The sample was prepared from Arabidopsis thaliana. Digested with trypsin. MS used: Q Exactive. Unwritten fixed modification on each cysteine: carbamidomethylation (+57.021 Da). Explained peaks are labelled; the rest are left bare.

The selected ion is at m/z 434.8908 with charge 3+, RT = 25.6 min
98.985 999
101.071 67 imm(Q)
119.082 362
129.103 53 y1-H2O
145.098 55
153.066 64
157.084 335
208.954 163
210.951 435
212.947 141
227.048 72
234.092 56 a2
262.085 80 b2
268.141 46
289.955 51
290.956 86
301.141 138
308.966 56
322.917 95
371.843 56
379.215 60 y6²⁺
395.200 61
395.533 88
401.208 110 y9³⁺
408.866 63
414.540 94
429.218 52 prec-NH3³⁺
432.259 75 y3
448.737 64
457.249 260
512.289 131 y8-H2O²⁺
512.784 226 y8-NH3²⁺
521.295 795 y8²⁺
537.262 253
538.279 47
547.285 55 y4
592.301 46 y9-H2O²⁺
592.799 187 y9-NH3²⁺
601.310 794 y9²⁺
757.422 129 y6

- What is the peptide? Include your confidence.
  TCQRPIDREK
Confidence: 99%